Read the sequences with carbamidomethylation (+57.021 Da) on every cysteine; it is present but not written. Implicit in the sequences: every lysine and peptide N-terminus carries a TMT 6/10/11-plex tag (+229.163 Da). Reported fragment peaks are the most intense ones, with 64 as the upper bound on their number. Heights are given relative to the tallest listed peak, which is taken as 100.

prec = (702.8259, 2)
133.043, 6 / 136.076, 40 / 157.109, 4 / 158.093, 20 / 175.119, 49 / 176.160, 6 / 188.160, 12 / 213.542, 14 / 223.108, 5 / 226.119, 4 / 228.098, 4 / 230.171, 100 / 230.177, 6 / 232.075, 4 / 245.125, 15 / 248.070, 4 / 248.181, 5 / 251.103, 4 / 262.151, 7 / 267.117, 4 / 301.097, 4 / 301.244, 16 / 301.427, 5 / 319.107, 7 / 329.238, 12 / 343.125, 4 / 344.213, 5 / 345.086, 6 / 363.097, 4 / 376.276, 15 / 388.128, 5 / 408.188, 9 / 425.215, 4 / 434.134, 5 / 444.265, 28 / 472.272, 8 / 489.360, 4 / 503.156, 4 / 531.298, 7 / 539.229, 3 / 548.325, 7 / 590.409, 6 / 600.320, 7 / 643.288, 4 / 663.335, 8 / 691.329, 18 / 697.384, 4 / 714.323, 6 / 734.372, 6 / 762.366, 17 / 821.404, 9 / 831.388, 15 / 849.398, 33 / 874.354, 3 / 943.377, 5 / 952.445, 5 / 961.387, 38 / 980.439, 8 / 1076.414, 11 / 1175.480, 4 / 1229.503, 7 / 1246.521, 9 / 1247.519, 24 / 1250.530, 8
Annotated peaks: intact tag = 230.17, y(1) = 175.12, Y immonium = 136.08, y(8) = 961.39, b(6) = 849.40, b(2) = 444.27, y(1)-NH3 = 158.09, b(4) = 691.33, b(5) = 762.37, a(1) = 301.24, b(6)-H2O = 831.39, y(2)-NH3 = 245.13, b(1) = 329.24, y(9) = 1076.41, y(3)-NH3 = 408.19, a(6) = 821.40, b(7) = 980.44, a(4) = 663.34, b(3) = 531.30, y(2) = 262.15, int(SCA) = 319.11, y(6) = 714.32, a(5) = 734.37, int(DSC-H2O) = 345.09, C(cam) immonium = 133.04, int(DSCA) = 434.13, a(7) = 952.45, y(8)-H2O = 943.38, int(YS-CO) = 223.11, y(3) = 425.22, int(DSC) = 363.10, int(CA) = 232.08, int(YS) = 251.10, y(5) = 643.29, y(1)-H2O = 157.11, int(SC) = 248.07, int(SCA-H2O) = 301.10, y(4)-NH3 = 539.23, y(7) = 874.35
Best match: VDSCASMYSR
Confidence: confident
Close rivals: none
PTMs: only the fixed ones; Molecular formula: C54[13C]4H94N15[15N]O20S2; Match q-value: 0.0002; Source protein: AP-3 complex subunit delta-1 (Ap3d1, O54774); Position in protein: 1146-1155; Neutral mass: 1403.637 Da

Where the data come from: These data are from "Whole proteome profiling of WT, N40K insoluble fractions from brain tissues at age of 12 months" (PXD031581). organism=Mus musculus. Conditions of this sample: run type: fraction series; material: hippocampus; time: 12 months of age; extract: RIPA-insoluble fraction (8 M urea, 2% SDS); tmt mix: wild type and N40K transgenic; fraction: 35. The sample was digested using trypsin. The peptide ions were fragmented by HCD; the mass spectrometer was Q Exactive HF.